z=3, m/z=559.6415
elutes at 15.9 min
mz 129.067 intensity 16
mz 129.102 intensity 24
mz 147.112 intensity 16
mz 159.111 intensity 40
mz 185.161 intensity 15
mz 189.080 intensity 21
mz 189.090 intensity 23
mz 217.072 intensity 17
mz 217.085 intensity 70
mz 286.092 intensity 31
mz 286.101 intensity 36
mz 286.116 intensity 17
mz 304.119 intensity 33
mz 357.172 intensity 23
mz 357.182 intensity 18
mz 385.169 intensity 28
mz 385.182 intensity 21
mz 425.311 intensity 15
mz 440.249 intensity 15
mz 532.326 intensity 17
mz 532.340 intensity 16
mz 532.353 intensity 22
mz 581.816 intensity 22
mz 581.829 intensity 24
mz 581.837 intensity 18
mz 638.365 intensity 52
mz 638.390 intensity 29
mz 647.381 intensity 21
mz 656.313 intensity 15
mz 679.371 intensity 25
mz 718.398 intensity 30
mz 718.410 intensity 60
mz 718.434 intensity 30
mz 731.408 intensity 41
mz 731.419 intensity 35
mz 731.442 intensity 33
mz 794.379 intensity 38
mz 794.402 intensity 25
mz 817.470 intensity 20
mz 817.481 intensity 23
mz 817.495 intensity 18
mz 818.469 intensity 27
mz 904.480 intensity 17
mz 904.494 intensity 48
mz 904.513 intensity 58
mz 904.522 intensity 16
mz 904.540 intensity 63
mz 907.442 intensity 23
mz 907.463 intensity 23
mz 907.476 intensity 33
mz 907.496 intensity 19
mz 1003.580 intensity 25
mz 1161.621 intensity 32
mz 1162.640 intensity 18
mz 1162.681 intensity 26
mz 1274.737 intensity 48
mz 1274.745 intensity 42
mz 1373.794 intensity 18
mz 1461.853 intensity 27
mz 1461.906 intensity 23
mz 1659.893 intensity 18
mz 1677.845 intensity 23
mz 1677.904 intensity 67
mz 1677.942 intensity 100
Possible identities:
1. TDSVLGTVSVADTKGVK - very strong
PTMs: none | Theoretical neutral mass: 1675.8992 Da | Bonds covered: 10 of 16 | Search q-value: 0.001 | Protein match: Low-density lipoprotein receptor (LDLR, P01130) | Organism: Homo sapiens | Order not shown by the fragments: T1-D2, L5-T7, T13-V16
Assigned peaks:
y1	147.112
y5	532.340
y6	647.381
y7	718.410
y8	817.481
y9	904.513
y10	1003.580
y13	1274.737
y14	1373.794
b2	217.085
b3	304.119
y1-H2O	129.102
b3-H2O	286.101
b4-H2O	385.169
b7-H2O	656.313
a2	189.090

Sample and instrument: The origin of the sample is Homo sapiens. Recorded for this sample: run type: fraction series; strain: IHW09052; material: HLA-homozygous B lymphoblastoid cells; medium: RPMI with 15% fetal bovine serum and sodium pyruvate; extract: HLA-DQ-bound peptides (SPVL3 antibody affinity eluate); fraction: RP-HPLC fraction 19. The peptides were not produced by a protease digestion step. Spectra from TripleTOF 5600.